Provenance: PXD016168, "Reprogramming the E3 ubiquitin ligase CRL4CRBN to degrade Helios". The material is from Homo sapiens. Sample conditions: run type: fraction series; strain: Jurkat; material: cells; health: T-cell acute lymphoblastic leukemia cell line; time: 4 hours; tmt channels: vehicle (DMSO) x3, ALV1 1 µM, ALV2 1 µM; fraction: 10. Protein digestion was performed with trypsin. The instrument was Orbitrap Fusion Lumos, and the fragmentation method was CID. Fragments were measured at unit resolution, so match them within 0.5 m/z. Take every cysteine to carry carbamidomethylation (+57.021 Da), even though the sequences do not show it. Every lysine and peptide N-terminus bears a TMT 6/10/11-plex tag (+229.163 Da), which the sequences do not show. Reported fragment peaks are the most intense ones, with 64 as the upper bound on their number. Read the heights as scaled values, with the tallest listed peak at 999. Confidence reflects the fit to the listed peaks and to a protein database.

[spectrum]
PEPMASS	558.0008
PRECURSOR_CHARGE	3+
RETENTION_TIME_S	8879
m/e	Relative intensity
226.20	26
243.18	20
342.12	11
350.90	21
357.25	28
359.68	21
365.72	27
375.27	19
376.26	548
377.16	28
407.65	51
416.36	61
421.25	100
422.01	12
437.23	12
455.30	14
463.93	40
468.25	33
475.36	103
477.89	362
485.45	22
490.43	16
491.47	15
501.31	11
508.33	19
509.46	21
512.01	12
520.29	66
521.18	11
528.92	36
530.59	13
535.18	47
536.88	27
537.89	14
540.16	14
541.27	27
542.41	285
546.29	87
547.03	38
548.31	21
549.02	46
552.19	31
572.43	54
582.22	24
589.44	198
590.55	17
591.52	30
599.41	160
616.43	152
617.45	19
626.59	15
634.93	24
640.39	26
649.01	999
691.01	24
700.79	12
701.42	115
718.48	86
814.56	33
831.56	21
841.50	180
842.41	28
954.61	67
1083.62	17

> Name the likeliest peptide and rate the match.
{"LCLPQIENVK": "almost certain"}

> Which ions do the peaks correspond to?
376.26 y1
377.16 y1 13C
416.36 y5 2+
421.25 b5 2+
475.36 y2
477.89 b6 2+
528.92 y7 2+
542.41 b7 2+
572.43 y3-NH3
589.44 y3
590.55 y3 13C
599.41 b8 2+
616.43 b3
617.45 b3 13C
649.01 b9 2+
701.42 y4-NH3
718.48 y4
814.56 y5-NH3
831.56 y5
841.50 b5
842.41 b5 13C
954.61 b6
1083.62 b7

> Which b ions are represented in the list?
b3, b5, b6, b7, b8 and b9.